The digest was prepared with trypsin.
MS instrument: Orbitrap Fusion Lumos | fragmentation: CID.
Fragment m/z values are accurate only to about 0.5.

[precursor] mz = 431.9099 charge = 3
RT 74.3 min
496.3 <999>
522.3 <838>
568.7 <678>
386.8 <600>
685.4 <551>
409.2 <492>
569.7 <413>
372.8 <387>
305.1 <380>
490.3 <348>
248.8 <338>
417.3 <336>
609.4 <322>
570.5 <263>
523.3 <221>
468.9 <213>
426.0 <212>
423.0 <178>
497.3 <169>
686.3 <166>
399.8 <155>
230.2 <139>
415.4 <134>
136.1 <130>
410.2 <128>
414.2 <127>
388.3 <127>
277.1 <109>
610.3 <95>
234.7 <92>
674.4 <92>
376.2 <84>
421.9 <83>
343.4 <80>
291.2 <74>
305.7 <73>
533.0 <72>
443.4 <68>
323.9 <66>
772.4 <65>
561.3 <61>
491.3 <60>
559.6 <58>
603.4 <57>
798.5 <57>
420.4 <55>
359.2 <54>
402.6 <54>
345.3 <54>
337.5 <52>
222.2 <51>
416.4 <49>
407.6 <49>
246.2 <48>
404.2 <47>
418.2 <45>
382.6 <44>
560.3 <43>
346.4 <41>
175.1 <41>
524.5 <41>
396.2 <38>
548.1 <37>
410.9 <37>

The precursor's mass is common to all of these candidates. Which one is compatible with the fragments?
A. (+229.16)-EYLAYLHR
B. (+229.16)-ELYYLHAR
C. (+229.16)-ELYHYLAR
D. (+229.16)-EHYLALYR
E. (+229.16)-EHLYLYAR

E, namely (+229.16)-EHLYLYAR.

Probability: 99%
Ions assigned: {"175.1": "y1", "246.2": "y2", "409.2": "y3", "522.3": "y4", "685.4": "y5", "343.4": "y5²⁺", "798.5": "y6", "399.8": "y6²⁺", "359.2": "b1", "496.3": "b2", "248.8": "b2²⁺", "609.4": "b3", "305.1": "b3²⁺", "772.4": "b4", "386.8": "b4²⁺", "443.4": "b5²⁺", "560.3": "b7²⁺", "426.0": "parent-H2O³⁺", "136.1": "Imm-Y", "410.2": "y3 13C", "497.3": "b2 13C", "523.3": "y4 13C", "610.3": "b3 13C", "686.3": "y5 13C"}